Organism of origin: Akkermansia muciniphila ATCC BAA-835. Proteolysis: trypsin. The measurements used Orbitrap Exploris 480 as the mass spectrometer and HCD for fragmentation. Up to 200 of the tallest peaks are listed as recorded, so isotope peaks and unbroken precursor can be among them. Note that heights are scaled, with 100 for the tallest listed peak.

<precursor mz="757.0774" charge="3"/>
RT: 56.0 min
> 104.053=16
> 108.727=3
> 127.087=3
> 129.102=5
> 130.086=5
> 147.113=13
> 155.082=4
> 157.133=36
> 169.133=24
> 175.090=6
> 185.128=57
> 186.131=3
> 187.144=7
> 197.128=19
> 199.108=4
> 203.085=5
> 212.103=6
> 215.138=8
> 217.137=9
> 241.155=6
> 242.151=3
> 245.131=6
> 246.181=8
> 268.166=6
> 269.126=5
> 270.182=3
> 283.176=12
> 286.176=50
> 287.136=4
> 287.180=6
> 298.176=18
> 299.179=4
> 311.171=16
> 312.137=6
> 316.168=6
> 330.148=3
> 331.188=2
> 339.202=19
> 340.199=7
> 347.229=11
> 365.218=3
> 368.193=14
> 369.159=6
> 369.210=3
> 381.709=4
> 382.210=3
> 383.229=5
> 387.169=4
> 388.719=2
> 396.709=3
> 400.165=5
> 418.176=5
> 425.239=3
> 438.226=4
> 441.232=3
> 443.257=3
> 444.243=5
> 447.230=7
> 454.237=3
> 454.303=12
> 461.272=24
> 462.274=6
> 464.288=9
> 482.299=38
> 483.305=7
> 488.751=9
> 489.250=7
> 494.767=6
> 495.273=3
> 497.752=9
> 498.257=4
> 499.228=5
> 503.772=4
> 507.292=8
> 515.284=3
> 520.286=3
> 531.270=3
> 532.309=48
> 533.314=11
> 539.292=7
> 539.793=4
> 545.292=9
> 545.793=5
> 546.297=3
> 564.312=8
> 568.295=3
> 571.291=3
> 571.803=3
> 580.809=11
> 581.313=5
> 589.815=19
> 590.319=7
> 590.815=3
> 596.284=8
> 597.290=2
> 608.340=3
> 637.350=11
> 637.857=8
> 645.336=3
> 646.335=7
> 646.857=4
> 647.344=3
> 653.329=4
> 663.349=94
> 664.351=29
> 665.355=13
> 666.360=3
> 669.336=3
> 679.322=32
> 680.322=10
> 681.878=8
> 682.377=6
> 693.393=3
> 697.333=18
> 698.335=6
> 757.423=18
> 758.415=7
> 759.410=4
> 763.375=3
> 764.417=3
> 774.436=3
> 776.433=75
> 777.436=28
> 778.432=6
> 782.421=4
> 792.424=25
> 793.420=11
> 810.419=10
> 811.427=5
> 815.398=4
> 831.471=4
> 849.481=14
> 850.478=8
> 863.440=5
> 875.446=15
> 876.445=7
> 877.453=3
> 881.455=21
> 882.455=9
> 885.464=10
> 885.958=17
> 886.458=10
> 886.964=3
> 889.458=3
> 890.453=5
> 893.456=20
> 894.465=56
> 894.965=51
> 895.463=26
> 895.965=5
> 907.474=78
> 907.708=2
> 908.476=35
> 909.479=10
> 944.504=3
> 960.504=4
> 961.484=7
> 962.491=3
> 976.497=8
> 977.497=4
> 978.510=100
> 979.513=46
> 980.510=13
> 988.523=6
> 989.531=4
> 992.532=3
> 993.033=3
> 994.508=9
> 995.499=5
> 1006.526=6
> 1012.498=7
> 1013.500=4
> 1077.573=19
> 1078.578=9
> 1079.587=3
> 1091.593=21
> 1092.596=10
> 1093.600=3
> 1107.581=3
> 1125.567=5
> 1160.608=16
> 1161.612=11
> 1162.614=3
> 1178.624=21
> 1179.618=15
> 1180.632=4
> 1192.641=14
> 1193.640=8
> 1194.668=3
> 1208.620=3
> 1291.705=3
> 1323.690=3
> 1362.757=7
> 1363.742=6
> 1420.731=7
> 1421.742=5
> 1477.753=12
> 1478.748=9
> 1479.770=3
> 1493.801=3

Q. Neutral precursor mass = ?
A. 2268.210 Da, which is the difference m/z − 1.00728 multiplied by 3.

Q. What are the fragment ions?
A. 147.113 [y1]; 246.181 [y2]; 347.229 [y3]; 461.272 [y4]; 532.309 [y5]; 663.349 [y6]; 776.433 [y7]; 388.719 [y7++]; 907.474 [y8]; 454.237 [y8++]; 978.510 [y9]; 1091.593 [y10]; 1192.641 [y11]; 1323.690 [y12]; 1420.731 [y13]; 1477.753 [y14]; 894.465 [y18++]; 992.532 [y20++]; 185.128 [b2]; 286.176 [b3]; 383.229 [b4]; 482.299 [b5]; 693.393 [b8]; 849.481 [b10]; 1077.573 [b12]; 1178.624 [b13]; 1291.705 [b14]; 129.102 [y1-H2O]; 130.086 [y1-NH3]; 443.257 [y4-H2O]; 444.243 [y4-NH3]; 515.284 [y5-NH3]; 645.336 [y6-H2O]; 889.458 [y8-H2O]; 890.453 [y8-NH3]; 960.504 [y9-H2O]; 961.484 [y9-NH3]; 885.464 [y18-H2O++]; 885.958 [y18-NH3++]; 268.166 [b3-H2O]; 365.218 [b4-H2O]; 464.288 [b5-H2O]; 831.471 [b10-H2O]; 1160.608 [b13-H2O]; 157.133 [a2]; 454.303 [a5]; 127.087 [PG-CO internal]; 155.082 [PG internal]; 169.133 [PV-CO internal]; 175.090 [AM-CO internal]; 187.144 [IT-CO internal]; 197.128 [PV internal]; 199.108 [TP internal]; 203.085 [AM internal]; 212.103 [PGG internal]; 215.138 [IT internal]; 217.137 [ML-CO internal]; 245.131 [ML internal]; 269.126 [ANT-H2O internal]; 287.136 [ANT internal]; 298.176 [TPV internal]; 311.171 [VPGG internal]; 312.137 [PMT-H2O internal]; 316.168 [IAM internal]; 330.148 [PMT internal]; 368.193 [PGGVG internal]; 387.169 [GPMT internal]; 418.176 [MANT internal]; 507.292 [PVPGGV internal]; 104.053 [Imm-M]; 186.131 [b2 iso1]; 287.180 [b3 iso1]; 299.179 [TPV internal iso1]; 462.274 [y4 iso1]; 483.305 [b5 iso1]; 533.314 [y5 iso1]; 664.351 [y6 iso1]; 665.355 [y6 iso2]; 666.360 [y6 iso3]; 777.436 [y7 iso1]; 850.478 [b10 iso1]; 886.458 [y18-NH3++ iso1]; 886.964 [y18-NH3++ iso2]; 894.965 [y18++ iso1]; 895.463 [y18++ iso2]; 895.965 [y18++ iso3]; 908.476 [y8 iso1]; 909.479 [y8 iso2]; 962.491 [y9-NH3 iso1]; 979.513 [y9 iso1]; 980.510 [y9 iso2]; 993.033 [y20++ iso1]; 1078.578 [b12 iso1]; 1079.587 [b12 iso2]; 1092.596 [y10 iso1]; 1093.600 [y10 iso2]; 1161.612 [b13-H2O iso1]; 1162.614 [b13-H2O iso2]; 1179.618 [b13 iso1]; 1180.632 [b13 iso2]; 1193.640 [y11 iso1]; 1421.742 [y13 iso1]; 1478.748 [y14 iso1]

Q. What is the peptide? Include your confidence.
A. AITPVPGGVGPMTIAMLMANTVK (confidence 0.99)

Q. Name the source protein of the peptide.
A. Bifunctional protein FolD (folD, B2UM17), residues 261 to 283.

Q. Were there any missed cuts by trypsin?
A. No.